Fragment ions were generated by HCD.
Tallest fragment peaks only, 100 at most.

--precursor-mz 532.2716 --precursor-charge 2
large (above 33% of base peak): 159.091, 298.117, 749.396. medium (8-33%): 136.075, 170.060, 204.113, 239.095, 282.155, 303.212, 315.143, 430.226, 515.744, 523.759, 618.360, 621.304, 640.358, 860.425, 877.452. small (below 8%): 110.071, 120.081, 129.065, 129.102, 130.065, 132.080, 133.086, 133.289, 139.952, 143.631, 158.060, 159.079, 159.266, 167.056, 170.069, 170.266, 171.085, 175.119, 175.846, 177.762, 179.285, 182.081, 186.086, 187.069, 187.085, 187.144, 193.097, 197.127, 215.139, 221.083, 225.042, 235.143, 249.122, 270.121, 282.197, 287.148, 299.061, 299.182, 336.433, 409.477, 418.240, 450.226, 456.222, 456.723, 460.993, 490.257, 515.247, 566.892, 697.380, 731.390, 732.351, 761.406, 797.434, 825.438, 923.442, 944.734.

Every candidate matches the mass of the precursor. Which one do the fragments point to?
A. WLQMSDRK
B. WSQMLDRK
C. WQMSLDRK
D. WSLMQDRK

Best fit: C

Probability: 99%
Annotation:
y1-H2O+: 129.102
immonium W: 159.091
a2+: 287.148
b2-NH3+: 298.117
y2+: 303.212
b2+: 315.143
y3+: 418.240
y7-H2O++: 430.226
prec-NH3++: 523.759
y5+: 618.360
y6-H2O+: 731.390
y6+: 749.396
y7-NH3+: 860.425
y7+: 877.452